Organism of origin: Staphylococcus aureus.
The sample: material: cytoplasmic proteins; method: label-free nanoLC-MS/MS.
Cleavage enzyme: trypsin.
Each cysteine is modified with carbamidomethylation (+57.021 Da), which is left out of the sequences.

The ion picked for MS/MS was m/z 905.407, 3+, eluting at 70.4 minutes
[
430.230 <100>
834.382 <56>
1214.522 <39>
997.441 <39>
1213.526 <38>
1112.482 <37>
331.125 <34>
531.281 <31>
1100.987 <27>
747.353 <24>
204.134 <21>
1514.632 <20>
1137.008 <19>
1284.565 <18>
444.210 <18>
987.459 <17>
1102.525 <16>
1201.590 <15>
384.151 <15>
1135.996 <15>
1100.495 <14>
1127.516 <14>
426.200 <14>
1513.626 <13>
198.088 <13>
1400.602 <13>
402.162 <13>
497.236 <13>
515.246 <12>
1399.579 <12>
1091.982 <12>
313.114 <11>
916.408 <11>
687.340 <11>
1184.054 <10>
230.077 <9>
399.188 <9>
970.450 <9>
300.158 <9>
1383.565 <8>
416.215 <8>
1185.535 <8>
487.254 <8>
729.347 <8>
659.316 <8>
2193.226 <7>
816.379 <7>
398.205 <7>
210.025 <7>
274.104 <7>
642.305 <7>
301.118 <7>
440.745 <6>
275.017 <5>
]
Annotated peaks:
m/z 198.088: b(3)-H2O
m/z 204.134: y(2)
m/z 230.077: int ND
m/z 274.104: int SAD
m/z 300.158: int ADL
m/z 313.114: b(4)-H2O
m/z 331.125: b(4)
m/z 402.162: int NDAT
m/z 416.215: a(5)
m/z 426.200: b(5)-H2O
m/z 430.230: y(4)
m/z 444.210: b(5)
m/z 487.254: a(6)
m/z 497.236: b(6)-H2O
m/z 515.246: b(6)
m/z 531.281: y(5)
m/z 642.305: y(6)-H2O
m/z 729.347: y(7)-H2O
m/z 747.353: y(7)
m/z 816.379: y(8)-H2O
m/z 834.382: y(8)
m/z 970.450: b(11)-H2O
m/z 997.441: y(9)
m/z 1091.982: y(21)-NH3++
m/z 1100.495: y(21)++
m/z 1100.987: y(21)++ 13C
m/z 1102.525: b(12)
m/z 1112.482: y(10)
m/z 1135.996: y(22)++
m/z 1184.054: y(23)-NH3++
m/z 1201.590: b(13)
m/z 1213.526: y(11)
m/z 1214.522: y(11) 13C
m/z 1284.565: y(12)
m/z 1399.579: y(13)
m/z 1513.626: y(14)
m/z 1514.632: y(14) 13C
Peptide matches:
- GSADLAGSNKSNVNDATDYSSETPEGK (confidence 0.99)
Modified residues: none; Theoretical neutral mass: 2713.1951 Da; Explained intensity: 81%; Backbone bonds with an ion: 15 of 26; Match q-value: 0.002; Protein: Transketolase (tkt, P66962); Position in protein: 376-402; Taxon: Staphylococcus aureus; Precursor neutral mass: 2713.199 Da; Specificity: one end was not made by the enzyme